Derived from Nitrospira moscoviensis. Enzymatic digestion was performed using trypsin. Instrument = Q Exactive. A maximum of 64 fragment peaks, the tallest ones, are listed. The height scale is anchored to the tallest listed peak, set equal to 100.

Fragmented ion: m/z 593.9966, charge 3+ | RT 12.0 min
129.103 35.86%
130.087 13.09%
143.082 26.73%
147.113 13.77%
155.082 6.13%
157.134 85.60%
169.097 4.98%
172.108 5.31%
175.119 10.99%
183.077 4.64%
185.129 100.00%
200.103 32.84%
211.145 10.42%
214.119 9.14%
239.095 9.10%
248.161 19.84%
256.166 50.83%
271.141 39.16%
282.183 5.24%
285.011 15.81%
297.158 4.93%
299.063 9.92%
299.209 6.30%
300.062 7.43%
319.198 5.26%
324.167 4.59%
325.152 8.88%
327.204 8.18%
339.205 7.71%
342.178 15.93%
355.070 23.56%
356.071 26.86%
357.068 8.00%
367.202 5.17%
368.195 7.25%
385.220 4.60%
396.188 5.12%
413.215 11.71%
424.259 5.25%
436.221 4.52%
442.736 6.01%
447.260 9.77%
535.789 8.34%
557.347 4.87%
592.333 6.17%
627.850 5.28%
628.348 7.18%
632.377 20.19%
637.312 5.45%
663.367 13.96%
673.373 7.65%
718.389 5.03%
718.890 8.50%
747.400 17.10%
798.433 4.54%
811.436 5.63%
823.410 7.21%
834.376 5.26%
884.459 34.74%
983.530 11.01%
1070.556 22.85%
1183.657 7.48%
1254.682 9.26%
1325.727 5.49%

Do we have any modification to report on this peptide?
None.

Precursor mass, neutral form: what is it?
Using (m/z − 1.00728) × 3, the mass is 1778.968 Da.

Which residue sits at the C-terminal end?
Residue: lysine (K).

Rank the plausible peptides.
LAAAQAALSVHDGKGAATK
Estimated confidence: near certain

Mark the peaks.
- y1-H2O, 129.103
- y1-NH3, 130.087
- AA internal, 143.082
- y1, 147.113
- a2, 157.134
- AQ-CO internal, 172.108
- b2, 185.129
- AQ internal, 200.103
- AAA internal, 214.119
- y2, 248.161
- b3, 256.166
- AAQ internal, 271.141
- a4, 299.209
- y3, 319.198
- SVH internal, 324.167
- b4, 327.204
- AAAQ internal, 342.178
- y9(2+), 442.736
- y5, 447.260
- y11(2+), 535.789
- y6-H2O, 557.347
- y12(2+), 592.333
- y13(2+), 627.850
- y13(2+) 13C, 628.348
- y7, 632.377
- y14(2+), 663.367
- y15-H2O(2+), 718.389
- y15-NH3(2+), 718.890
- y8, 747.400
- y17(2+), 798.433
- y9, 884.459
- y10, 983.530
- y11, 1070.556
- y12, 1183.657
- y13, 1254.682
- y14, 1325.727

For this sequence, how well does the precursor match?
m/z calculated: 593.9952. Resulting error: +2.3 ppm.